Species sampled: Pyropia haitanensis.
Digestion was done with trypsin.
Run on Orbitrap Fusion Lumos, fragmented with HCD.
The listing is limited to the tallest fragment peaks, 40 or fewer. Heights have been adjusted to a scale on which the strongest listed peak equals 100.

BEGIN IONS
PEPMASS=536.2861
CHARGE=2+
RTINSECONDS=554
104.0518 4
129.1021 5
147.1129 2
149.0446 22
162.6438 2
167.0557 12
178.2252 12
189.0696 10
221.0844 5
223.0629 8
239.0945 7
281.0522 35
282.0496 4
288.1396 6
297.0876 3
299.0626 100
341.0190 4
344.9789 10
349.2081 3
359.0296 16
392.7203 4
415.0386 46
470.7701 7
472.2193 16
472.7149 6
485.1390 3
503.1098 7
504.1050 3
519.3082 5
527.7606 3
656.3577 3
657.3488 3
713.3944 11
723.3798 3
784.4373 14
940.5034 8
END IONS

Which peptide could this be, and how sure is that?
MGVAGHAVTTK [firm]

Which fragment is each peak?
{"147.1129": "y1", "349.2081": "y3", "519.3082": "y5", "713.3944": "y7", "784.4373": "y8", "392.7203": "y8^2", "940.5034": "y10", "470.7701": "y10^2", "189.0696": "b2", "288.1396": "b3", "129.1021": "y1-H2O", "527.7606": "prec-NH3^2", "104.0518": "immonium M"}

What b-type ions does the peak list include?
b2 and b3.

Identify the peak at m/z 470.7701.
The ion at m/z 470.7701 is y10^2, corresponding to the last 10 residues (GVAGHAVTTK), charge 2+.